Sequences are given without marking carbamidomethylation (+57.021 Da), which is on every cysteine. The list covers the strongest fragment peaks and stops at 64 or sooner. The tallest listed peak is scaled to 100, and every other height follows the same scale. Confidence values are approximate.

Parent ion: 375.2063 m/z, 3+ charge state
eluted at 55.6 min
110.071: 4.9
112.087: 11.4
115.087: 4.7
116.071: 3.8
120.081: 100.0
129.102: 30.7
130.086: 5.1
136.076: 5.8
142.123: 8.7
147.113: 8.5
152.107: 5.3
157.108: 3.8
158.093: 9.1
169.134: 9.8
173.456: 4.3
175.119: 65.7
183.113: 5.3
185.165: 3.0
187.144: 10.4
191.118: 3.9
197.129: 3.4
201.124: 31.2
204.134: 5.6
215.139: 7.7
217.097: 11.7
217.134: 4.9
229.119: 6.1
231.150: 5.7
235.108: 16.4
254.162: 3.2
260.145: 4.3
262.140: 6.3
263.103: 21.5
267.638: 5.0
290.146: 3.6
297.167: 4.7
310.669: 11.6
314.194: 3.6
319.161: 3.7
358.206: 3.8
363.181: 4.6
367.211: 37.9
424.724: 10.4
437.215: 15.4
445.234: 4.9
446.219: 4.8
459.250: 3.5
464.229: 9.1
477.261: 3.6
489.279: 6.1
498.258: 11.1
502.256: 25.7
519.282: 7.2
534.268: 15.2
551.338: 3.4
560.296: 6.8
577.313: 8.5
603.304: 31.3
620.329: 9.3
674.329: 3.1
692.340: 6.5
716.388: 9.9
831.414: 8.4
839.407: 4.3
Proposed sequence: KFDLTGMRR (confidence 99%)
Mods: none; Theoretical neutral mass: 1122.5968 Da; Error: +0.2 ppm; Share of listed intensity explained: 65%; Cleavages seen: 6 of 8; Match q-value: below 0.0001; Measured neutral mass: 1122.597 Da
Annotated peaks:
110.071: 4.9 = n/a
112.087: 11.4 = imm R-NH3
115.087: 4.7 = n/a
116.071: 3.8 = n/a
120.081: 100.0 = imm F
129.102: 30.7 = n/a
130.086: 5.1 = n/a
136.076: 5.8 = n/a
142.123: 8.7 = n/a
147.113: 8.5 = n/a
152.107: 5.3 = n/a
157.108: 3.8 = y(1)-H2O
158.093: 9.1 = y(1)-NH3
169.134: 9.8 = n/a
173.456: 4.3 = n/a
175.119: 65.7 = y(1)
183.113: 5.3 = n/a
185.165: 3.0 = n/a
187.144: 10.4 = int LT-CO
191.118: 3.9 = n/a
197.129: 3.4 = int LT-H2O
201.124: 31.2 = int DL-CO
204.134: 5.6 = n/a
215.139: 7.7 = int LT
217.097: 11.7 = n/a
217.134: 4.9 = n/a
229.119: 6.1 = int DL
231.150: 5.7 = n/a
235.108: 16.4 = int FD-CO
254.162: 3.2 = n/a
260.145: 4.3 = y(4)^2
262.140: 6.3 = n/a
263.103: 21.5 = int FD
267.638: 5.0 = n/a
290.146: 3.6 = n/a
297.167: 4.7 = n/a
310.669: 11.6 = y(5)^2
314.194: 3.6 = y(2)-NH3
319.161: 3.7 = n/a
358.206: 3.8 = y(6)-H2O^2
363.181: 4.6 = n/a
367.211: 37.9 = y(6)^2
424.724: 10.4 = y(7)^2
437.215: 15.4 = n/a
445.234: 4.9 = y(3)-NH3
446.219: 4.8 = int TGMR
459.250: 3.5 = n/a
464.229: 9.1 = n/a
477.261: 3.6 = n/a
489.279: 6.1 = n/a
498.258: 11.1 = y(8)^2
502.256: 25.7 = y(4)-NH3
519.282: 7.2 = y(4)
534.268: 15.2 = n/a
551.338: 3.4 = n/a
560.296: 6.8 = n/a
577.313: 8.5 = n/a
603.304: 31.3 = y(5)-NH3
620.329: 9.3 = y(5)
674.329: 3.1 = n/a
692.340: 6.5 = n/a
716.388: 9.9 = y(6)-NH3
831.414: 8.4 = y(7)-NH3
839.407: 4.3 = n/a

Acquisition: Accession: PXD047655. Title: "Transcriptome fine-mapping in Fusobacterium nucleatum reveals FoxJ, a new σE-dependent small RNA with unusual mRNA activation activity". Sample species: Fusobacterium nucleatum subsp. nucleatum ATCC 23726. Conditions of this sample: strain: ATCC 23726; material: cells; genome: NZ_CP028109.1. Proteins were cut into peptides with trypsin. The measurements used Orbitrap Fusion as the mass spectrometer and HCD for fragmentation.